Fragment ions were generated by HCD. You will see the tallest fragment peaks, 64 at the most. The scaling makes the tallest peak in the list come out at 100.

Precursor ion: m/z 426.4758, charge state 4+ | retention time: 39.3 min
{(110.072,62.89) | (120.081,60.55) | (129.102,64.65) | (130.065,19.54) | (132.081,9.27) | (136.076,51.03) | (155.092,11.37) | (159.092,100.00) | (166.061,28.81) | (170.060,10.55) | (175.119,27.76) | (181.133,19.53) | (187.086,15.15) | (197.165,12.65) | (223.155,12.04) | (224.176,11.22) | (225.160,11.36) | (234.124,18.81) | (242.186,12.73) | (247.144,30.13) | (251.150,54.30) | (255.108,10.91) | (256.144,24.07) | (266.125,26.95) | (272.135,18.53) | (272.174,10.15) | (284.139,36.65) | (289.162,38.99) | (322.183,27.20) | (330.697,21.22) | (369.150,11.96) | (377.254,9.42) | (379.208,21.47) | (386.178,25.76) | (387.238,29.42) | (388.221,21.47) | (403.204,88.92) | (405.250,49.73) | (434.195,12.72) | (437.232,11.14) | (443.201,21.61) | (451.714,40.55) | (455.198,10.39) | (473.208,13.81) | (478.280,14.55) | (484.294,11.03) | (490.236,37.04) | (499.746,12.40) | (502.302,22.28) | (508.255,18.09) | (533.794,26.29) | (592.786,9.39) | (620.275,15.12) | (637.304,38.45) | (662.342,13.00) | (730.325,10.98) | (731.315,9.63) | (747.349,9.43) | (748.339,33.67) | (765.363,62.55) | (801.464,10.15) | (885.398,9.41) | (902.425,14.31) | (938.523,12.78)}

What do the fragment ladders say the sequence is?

A neutral mass of 1701.874 Da follows from the precursor at m/z 426.4758 with charge 4+.

y series, reading in from the C-terminus, initial value water plus a proton (19.018):
y1 175.119: +156.101 = R
y2 289.162: +114.043 = N
y3 403.204: +114.042 = N
y4 490.236: +87.032 = S
y5 637.304: +147.068 = F
y6 765.363: +128.059 = Q
y7 902.425: +137.062 = H
Whole peptide (MH+) minus the last y ion: 800.46 = a gap (residues unknown)

Here is the b series, read from the N-terminus and starting from a proton (1.007):
b2 242.186: +241.179 = perhaps K + L/I (order unknown)
b3 405.250: +163.064 = Y
b4 502.302: +97.052 = P
b6 801.464: +299.162 = perhaps L/I + W (order unknown)
b7 938.523: +137.059 = H

Putting the steps together: [241.179 Da]YP[299.162 Da]HQFSNNR. This is not a full sequence.

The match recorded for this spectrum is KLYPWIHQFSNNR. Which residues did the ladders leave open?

241.179 Da is KL, whose residues add up to 241.179.
299.162 Da is WI, whose residues add up to 299.163.
Calculated mass 1701.874 Da; observed 1701.874 Da.

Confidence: high, 99%
Fragment matches:
y1	175.119
y2	289.162
y3	403.204
y4	490.236
y5	637.304
y6	765.363
y7	902.425
y7^2	451.714
y8^2	508.255
b2	242.186
b3	405.250
b4	502.302
b6	801.464
b7	938.523
b8^2	533.794
y2-NH3	272.135
y3-NH3	386.178
y4-NH3	473.208
y5-NH3	620.275
y6-H2O	747.349
y6-NH3	748.339
y7-NH3	885.398
y7-NH3^2	443.201
y8-NH3^2	499.746
y9-NH3^2	592.786
b2-H2O	224.176
b2-NH3	225.160
b3-H2O	387.238
b3-NH3	388.221
b4-H2O	484.294
a3	377.254
internal IH-CO	223.155
internal IH	251.150
internal PW-CO	256.144
internal HQ	266.125
internal PW	284.139
internal IHQ	379.208
internal WIH	437.232
internal PWIHQ	662.342
imm H	110.072
imm F	120.081
imm Y	136.076
imm W	159.092